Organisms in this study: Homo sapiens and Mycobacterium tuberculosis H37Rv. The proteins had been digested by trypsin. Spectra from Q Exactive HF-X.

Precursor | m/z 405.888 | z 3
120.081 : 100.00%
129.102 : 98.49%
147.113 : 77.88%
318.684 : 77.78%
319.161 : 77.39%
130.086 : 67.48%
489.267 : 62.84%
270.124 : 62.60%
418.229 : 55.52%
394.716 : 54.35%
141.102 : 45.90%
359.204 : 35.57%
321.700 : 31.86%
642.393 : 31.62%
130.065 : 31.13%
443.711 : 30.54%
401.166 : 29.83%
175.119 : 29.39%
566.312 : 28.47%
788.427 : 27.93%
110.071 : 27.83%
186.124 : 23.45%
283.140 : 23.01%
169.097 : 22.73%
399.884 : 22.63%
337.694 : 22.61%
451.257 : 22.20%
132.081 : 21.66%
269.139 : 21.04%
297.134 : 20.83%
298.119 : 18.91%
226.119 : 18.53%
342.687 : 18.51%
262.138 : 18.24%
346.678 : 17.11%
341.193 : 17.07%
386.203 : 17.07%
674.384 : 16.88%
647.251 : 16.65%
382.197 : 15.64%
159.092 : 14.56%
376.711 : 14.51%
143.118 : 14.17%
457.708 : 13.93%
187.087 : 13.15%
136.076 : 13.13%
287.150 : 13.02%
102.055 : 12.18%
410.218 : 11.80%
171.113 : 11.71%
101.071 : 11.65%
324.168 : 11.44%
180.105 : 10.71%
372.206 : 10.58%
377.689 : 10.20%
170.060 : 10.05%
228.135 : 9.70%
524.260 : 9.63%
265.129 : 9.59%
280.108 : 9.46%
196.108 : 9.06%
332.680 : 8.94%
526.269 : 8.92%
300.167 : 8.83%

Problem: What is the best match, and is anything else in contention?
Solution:
  QWINK(cam)AVGDK, 90%

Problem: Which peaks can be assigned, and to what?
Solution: [(101.071, "a1+"), (129.102, "y1-H2O+"), (130.086, "y1-NH3+"), (147.113, "y1+"), (159.092, "Imm-W"), (228.135, "internal-AVG"), (262.138, "y2+"), (287.150, "a2+"), (297.134, "b2-H2O+"), (298.119, "b2-NH3+"), (319.161, "y3+"), (337.694, "y6++"), (386.203, "y7-NH3++"), (394.716, "y7++"), (399.884, "parent-H2O+++"), (410.218, "b3-H2O+"), (418.229, "y4+"), (451.257, "y8++"), (489.267, "y5+"), (524.260, "b4-H2O+"), (526.269, "b9-H2O++"), (674.384, "y6+"), (788.427, "y7+")]

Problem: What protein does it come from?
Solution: Haptoglobin (HP, P00738, Homo sapiens), residues 73 to 82; number of other genes with the same peptide: 1.

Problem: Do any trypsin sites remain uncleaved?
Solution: There are none.

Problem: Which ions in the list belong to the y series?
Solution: y1, y2, y3, y4, y5, y6, y7 and y8.

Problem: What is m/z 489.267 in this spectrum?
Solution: The annotation at m/z 489.267 is y5+, which stands for the last 5 residues (AVGDK), charge 1+.